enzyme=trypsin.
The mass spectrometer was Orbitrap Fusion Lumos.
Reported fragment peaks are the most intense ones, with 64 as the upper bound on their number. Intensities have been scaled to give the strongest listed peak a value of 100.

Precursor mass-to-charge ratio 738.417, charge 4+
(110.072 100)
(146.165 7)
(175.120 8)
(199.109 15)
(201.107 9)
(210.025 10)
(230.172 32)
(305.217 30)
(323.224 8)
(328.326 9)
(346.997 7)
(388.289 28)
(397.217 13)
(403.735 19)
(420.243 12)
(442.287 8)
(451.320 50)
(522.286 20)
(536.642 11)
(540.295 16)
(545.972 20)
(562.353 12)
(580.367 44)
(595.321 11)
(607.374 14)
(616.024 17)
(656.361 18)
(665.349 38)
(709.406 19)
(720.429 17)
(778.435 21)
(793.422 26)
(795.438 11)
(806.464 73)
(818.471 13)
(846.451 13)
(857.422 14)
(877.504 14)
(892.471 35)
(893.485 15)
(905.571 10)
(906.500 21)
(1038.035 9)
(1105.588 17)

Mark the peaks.
451.32 (y1), 580.37 (y2), 709.41 (y3), 806.46 (y4), 403.74 (y4++), 877.50 (y5), 1105.59 (y7), 420.24 (b1), 665.35 (b4), 778.44 (b5), 892.47 (b6), 818.47 (b10++), 545.97 (b10+++), 616.02 (b12+++), 562.35 (y2-H2O), 607.37 (int. SSK(+304.21)), 110.07 (imm. H), 305.22 (tag ion)

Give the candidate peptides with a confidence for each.
(+304.21)-DSSALNHSSK(+304.21)PLPMAPEEK(+304.21)
Conf.: 90%

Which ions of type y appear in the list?
y1, y2, y3, y4, y5 and y7.

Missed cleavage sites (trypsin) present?
No.